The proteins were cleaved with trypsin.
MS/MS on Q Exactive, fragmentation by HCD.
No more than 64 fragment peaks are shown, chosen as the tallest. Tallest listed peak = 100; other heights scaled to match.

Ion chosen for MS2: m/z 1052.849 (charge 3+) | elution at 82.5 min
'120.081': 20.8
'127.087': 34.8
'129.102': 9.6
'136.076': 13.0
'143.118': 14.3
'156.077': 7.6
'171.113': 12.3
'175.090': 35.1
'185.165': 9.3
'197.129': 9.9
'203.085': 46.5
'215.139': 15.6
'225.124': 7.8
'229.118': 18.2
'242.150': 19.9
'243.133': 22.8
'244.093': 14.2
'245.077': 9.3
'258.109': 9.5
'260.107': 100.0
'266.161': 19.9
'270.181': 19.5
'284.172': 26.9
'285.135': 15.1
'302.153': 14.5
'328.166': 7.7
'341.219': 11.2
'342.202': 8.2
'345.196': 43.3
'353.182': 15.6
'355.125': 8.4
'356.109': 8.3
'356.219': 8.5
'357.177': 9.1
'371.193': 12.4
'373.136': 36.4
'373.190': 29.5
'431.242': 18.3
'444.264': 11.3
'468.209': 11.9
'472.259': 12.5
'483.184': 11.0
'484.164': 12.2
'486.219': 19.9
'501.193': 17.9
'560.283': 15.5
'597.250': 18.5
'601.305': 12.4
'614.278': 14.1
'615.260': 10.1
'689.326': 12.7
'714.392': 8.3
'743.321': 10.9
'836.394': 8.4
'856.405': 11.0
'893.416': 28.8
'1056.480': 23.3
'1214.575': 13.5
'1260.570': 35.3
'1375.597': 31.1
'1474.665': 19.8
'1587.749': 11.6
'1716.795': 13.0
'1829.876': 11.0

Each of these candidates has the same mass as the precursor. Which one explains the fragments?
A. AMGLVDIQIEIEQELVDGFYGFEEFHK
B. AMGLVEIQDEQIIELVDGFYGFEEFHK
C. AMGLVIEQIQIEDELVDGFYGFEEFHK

B, which is AMGLVEIQDEQIIELVDGFYGFEEFHK.

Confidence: near certain, 99%
Peak annotations: 284.172: y2, 431.242: y3, 560.283: y4, 689.326: y5, 836.394: y6, 893.416: y7, 1056.480: y8, 1260.570: y10, 1375.597: y11, 1474.665: y12, 1587.749: y13, 1716.795: y14, 1829.876: y15, 203.085: b2, 260.107: b3, 373.190: b4, 472.259: b5, 601.305: b6, 714.392: b7, 1214.575: b11, 129.102: y1-H2O, 266.161: y2-H2O, 175.090: a2, 345.196: a4, 444.264: a5, 143.118: internal-GL-CO, 171.113: internal-GL, 215.139: internal-EI-CO, 225.124: internal-EI-H2O, 229.118: internal-VE, 242.150: internal-IQ, 243.133: internal-EI, 244.093: internal-QD, 245.077: internal-DE, 258.109: internal-EQ, 270.181: internal-GLV, 285.135: internal-FH, 302.153: internal-MGL, 342.202: internal-LVE, 353.182: internal-EIQ-H2O, 355.125: internal-QDE-H2O, 356.219: internal-IIE, 357.177: internal-IQD, 371.193: internal-EIQ, 373.136: internal-QDE, 486.219: internal-EIQD, 501.193: internal-QDEQ, 120.081: imm F, 136.076: imm Y